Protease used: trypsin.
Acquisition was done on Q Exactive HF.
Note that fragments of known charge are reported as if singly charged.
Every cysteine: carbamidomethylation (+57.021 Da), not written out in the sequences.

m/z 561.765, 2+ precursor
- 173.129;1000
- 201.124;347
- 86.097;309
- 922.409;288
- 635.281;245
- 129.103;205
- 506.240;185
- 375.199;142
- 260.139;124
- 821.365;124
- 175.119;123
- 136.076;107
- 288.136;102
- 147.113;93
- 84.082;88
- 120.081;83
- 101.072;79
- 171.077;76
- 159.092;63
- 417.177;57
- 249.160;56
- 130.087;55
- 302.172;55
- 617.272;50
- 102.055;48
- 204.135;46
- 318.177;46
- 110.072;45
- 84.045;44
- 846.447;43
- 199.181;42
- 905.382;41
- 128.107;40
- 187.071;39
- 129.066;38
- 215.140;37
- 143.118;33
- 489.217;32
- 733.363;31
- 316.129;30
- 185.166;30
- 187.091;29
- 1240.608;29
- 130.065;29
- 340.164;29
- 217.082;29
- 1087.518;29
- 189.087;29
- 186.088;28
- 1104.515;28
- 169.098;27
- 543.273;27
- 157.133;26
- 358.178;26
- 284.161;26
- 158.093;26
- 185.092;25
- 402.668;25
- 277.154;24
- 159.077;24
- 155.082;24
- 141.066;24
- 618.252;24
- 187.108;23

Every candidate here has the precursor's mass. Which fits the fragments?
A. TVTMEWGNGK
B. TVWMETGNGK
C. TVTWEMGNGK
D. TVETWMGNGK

The answer is C. Count of matched b and y ions: 8 for A, 6 for B, 10 for C and 7 for D.

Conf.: 99%
Peak assignments: y1 = 147.113; y2 = 204.135; y3 = 318.177; y4 = 375.199; y5 = 506.240; y6 = 635.281; y7 = 821.365; y8 = 922.409; b2 = 201.124; b3 = 302.172; y1-18 = 129.103; y1-17 = 130.087; y2-17 = 187.108; y5-17 = 489.217; y6-18 = 617.272; y6-17 = 618.252; y7-17^2 = 402.668; y8-17 = 905.382; b3-18 = 284.161; a2 = 173.129; internal TW-28 = 260.139; internal TW = 288.136; internal WE = 316.129; internal TWE = 417.177; immonium E-18 = 84.045; immonium K-17 = 84.082; immonium E = 102.055; immonium W = 159.092